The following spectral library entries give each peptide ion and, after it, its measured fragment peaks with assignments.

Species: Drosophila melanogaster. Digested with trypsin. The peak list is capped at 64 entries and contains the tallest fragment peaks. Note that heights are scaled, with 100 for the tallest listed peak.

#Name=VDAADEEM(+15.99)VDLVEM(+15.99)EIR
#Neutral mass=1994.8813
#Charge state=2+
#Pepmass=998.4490
#mz|RA|ion
558.327|100|
470.218|73|
357.133|72|
871.533|59|
1020.501|54|y8
288.204|52|y2
227.104|52|
175.120|50|y1
956.493|49|
215.104|49|b2
1268.705|47|
129.102|46|
1055.564|44|
286.140|43|b3
693.325|38|y5
1395.649|36|y11
934.519|34|
245.078|33|
686.432|33|
258.110|33|int(DAA)
397.211|30|
1578.604|29|
242.152|29|
147.113|28|
792.389|28|y6
585.483|26|
110.072|26|
201.124|26|
233.129|25|
173.128|25|
489.176|25|
130.087|25|
1119.565|24|y9
120.081|24|
311.172|23|
136.077|23|
239.697|23|
181.533|22|
299.814|22|
206.182|21|
172.109|19|
199.111|19|
119.501|17|
126.054|15|
Conf.: 99%

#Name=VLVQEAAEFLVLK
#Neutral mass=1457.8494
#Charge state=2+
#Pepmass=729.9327
#mz|RA|ion
213.160|100|b2
185.165|62|a2
1019.582|52|y9
312.157|51|
1018.457|48|
889.413|47|
825.417|45|
954.459|40|
120.081|38|imm(F)
666.458|35|
175.119|35|
199.072|34|
294.149|33|
1147.640|32|y10
1131.561|32|
228.135|31|
678.345|30|
294.243|28|
890.535|27|y8
201.124|27|
136.075|26|
243.134|26|
346.260|26|
330.167|26|
1130.605|25|y10-NH3
1067.542|25|
595.279|25|
260.198|24|y2
742.341|23|
524.241|22|
565.321|21|y10-H2O^2
129.102|21|y1-H2O
819.506|21|y7
215.139|18|
199.181|17|
227.176|17|
357.178|16|int(VQE)
147.114|15|y1
230.114|14|
292.229|14|
110.072|14|
1246.695|14|y11
460.245|14|
173.129|13|
283.143|13|
217.082|13|
425.240|13|
888.448|13|
167.082|12|
258.107|12|
314.210|12|
211.108|12|
936.457|12|
261.125|12|
397.241|12|
216.100|12|
423.197|11|
187.145|11|
266.150|11|
197.129|11|
312.227|11|b3
711.399|10|b7
249.126|10|
472.354|10|y4
Conf.: 99%